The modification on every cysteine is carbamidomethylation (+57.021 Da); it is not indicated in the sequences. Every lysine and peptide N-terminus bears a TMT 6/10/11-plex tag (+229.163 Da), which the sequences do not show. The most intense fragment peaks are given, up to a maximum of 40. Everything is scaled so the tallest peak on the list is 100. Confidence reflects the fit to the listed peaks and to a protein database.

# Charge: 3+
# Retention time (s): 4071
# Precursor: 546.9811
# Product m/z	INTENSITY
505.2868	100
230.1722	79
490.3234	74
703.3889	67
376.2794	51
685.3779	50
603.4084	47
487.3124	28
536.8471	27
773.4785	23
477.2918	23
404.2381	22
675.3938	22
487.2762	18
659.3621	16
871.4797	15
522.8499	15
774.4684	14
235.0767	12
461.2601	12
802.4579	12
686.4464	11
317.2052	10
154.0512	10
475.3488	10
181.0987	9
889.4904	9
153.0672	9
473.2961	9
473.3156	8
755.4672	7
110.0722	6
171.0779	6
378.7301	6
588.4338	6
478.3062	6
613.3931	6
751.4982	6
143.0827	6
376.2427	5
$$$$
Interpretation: SSTPTVSM[Oxidation]LNK, 99%
Mods: oxidation on M8 | Bonds covered: 9 of 10 | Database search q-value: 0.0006 | Source protein: Ig domain protein (Dhaf_4481, B8FWI4) | Observed mass: 1637.921 Da | Order taken from the database: P4-T5
Annotation:
| m/z | ion |
|---|---|
| 230.1722 | cleaved tag |
| 235.0767 | int. SM[Oxidation] |
| 317.2052 | b1 |
| 376.2427 | a2 |
| 376.2794 | y1 |
| 404.2381 | b2 |
| 473.2961 | y2-NH3 |
| 477.2918 | a3 |
| 487.2762 | b3-H2O |
| 490.3234 | y2 |
| 505.2868 | b3 |
| 603.4084 | y3 |
| 675.3938 | a5 |
| 685.3779 | b5-H2O |
| 686.4464 | y4-CH4SO |
| 703.3889 | b5 |
| 773.4785 | y5-CH4SO |
| 774.4684 | a6 |
| 802.4579 | b6 |
| 871.4797 | b7-H2O |
| 889.4904 | b7 |

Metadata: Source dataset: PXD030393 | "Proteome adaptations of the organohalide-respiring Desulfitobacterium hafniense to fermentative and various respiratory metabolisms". Taxon: Desulfitobacterium hafniense DCB-2. Experimental condition: strain: DCB-2; material: cells; extract: OFF-Gel peptide fraction; fraction: 12. Digest: trypsin. Instrument: Orbitrap Fusion Lumos, HCD.